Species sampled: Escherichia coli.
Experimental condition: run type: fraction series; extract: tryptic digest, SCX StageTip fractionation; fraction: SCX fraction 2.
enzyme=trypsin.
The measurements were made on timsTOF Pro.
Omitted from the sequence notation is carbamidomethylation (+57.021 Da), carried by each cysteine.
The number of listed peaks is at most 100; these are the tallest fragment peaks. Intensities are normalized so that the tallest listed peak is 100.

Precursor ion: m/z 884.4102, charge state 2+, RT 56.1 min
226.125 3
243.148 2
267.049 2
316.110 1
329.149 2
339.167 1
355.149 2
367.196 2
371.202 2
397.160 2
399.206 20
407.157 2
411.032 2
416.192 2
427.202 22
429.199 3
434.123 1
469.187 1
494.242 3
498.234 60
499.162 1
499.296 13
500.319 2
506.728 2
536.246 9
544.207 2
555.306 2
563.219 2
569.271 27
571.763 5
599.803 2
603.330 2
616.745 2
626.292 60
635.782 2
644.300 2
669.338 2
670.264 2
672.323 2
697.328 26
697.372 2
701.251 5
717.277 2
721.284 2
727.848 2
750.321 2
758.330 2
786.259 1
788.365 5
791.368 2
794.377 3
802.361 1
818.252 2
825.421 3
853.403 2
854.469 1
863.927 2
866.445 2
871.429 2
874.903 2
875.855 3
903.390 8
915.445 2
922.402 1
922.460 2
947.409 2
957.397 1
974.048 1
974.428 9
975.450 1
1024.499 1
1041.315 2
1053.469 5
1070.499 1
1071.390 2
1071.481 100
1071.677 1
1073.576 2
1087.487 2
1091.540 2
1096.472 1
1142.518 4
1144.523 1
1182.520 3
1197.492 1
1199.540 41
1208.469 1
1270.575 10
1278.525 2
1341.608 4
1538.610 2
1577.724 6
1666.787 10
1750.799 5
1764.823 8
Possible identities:
1. [-17.0265]-QAMIAAGAPADCEPQVR, 0.99
Precursor error: -1.2 ppm
Matched intensity: 71%
Backbone bonds with an ion: 10 of 16
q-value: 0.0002
Taxon: Escherichia coli
Peaks accounted for: 427.202 [b4+], 498.234 [b5+], 499.296 [y4+], 536.246 [y9++], 569.271 [b6+], 571.763 [y10++], 626.292 [b7+], 669.338 [a8+], 697.328 [b8+], 727.848 [y14++], 788.365 [y6+], 794.377 [b9+], 903.390 [y7+], 957.397 [y8-NH3+], 974.428 [y8+], 1053.469 [y9-H2O+], 1071.481 [y9+], 1142.518 [y10+], 1182.520 [y11-NH3+], 1199.540 [y11+], 1270.575 [y12+], 1341.608 [y13+]